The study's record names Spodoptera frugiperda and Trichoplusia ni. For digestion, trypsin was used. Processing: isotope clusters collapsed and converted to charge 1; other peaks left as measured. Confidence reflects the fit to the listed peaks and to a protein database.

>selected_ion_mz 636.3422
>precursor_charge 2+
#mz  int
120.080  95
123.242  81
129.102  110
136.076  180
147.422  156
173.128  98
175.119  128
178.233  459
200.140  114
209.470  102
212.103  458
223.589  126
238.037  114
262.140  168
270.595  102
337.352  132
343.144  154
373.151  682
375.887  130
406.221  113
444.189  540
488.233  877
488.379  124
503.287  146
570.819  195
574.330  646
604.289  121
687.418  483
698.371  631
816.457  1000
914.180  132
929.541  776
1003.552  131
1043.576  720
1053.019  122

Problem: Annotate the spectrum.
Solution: 175.119 is y1 | 574.330 is y5 | 687.418 is y6 | 816.457 is y7 | 929.541 is y8 | 1043.576 is y9 | 570.819 is y10(2+) | 343.144 is b3 | 212.103 is internal-PN

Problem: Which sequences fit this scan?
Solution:
1. MPNLEIALNTR, 0.85
2. MPNLELALNTR, 0.10
These differ only by I and L, which have the same mass.

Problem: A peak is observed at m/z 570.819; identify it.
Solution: You are looking at y10(2+) at m/z 570.819, which corresponds to the last 10 residues (PNLEIALNTR), charge 2+.

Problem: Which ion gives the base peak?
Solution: Ion y7 is the peak at m/z 816.457: the last 7 residues (EIALNTR), charge 1+.

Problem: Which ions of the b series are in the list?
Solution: b3.